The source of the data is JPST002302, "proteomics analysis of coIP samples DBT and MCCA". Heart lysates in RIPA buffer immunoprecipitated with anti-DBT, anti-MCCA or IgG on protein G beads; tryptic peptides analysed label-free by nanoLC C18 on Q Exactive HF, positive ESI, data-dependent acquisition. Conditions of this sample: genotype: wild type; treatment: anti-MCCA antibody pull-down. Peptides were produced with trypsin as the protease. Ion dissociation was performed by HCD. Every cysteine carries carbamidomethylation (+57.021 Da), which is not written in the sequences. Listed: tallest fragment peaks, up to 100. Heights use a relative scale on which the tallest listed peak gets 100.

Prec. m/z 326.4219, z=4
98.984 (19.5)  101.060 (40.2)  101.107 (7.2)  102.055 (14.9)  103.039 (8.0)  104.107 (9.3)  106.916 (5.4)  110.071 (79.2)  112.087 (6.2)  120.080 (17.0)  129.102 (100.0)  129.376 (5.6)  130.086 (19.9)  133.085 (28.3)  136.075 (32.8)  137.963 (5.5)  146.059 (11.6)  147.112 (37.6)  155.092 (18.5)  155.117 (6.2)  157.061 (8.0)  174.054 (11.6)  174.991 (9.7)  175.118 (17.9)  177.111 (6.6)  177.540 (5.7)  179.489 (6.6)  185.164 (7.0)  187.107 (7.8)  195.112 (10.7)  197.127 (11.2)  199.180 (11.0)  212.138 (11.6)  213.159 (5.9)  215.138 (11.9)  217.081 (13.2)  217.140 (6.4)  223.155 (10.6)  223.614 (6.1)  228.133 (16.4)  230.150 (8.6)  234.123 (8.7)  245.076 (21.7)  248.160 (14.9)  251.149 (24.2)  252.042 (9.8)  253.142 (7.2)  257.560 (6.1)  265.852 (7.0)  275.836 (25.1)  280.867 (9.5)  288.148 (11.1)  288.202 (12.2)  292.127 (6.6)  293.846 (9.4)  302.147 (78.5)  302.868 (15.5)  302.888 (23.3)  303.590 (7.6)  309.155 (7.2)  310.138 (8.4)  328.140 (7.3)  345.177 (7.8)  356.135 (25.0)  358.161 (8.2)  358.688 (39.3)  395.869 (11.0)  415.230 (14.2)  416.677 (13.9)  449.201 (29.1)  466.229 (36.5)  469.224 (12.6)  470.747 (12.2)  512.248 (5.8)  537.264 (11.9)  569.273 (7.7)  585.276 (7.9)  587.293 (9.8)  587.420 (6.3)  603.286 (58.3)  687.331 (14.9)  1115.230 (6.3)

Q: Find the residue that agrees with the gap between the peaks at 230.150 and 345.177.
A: The gap is 115.027, which matches aspartate (D), residue mass 115.027.

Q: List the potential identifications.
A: TKDELLHW[+31.9898]TK
Assignment confidence: fairly confident

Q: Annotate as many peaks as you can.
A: y1-H2O (129.10), immonium H (110.07), y4^2 (302.15), y4 (603.29), y5^2 (358.69), y1 (147.11), y3 (466.23), y3-NH3 (449.20), y1-NH3 (130.09), immonium E (102.06), y2 (248.16), y6^2 (415.23), y7-H2O^2 (470.75), y8^2 (537.26), b2-H2O (212.14), b2 (230.15), internal DEL (358.16), y4-H2O (585.28), b3 (345.18), immonium K (101.11)